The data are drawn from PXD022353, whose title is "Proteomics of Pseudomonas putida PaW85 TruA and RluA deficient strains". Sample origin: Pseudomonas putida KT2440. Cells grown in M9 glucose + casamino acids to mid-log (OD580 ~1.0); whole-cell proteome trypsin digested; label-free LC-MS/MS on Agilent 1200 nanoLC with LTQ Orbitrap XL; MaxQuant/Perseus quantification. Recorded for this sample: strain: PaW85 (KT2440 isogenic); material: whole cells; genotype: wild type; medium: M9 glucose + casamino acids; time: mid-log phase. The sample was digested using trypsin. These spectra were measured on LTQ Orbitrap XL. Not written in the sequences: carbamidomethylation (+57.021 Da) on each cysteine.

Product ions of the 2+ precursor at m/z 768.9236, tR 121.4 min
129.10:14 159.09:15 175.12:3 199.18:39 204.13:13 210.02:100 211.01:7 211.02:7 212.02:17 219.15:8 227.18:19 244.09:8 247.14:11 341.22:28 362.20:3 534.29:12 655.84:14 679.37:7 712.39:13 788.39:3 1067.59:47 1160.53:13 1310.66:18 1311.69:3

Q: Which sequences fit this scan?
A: IINEPYKFGISAGK
Assignment confidence: 99%
Runners-up: none found

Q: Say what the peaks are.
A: 1067.59 y10 | 199.18 a2 | 341.22 b3 | 227.18 b2 | 1310.66 y12 | 655.84 y12(2+) | 129.10 y1-18 | 204.13 y2 | 712.39 y13(2+) | 534.29 y10(2+) | 244.09 int(NE) | 679.37 y7 | 362.20 y4

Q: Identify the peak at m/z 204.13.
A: At m/z 204.13: y2, corresponding to the last 2 residues (GK), charge 1+.

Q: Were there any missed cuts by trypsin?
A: Yes: after K7 (1 in all).

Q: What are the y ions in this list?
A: y2, y4, y7, y10, y12 and y13.

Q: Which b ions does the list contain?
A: b2 and b3.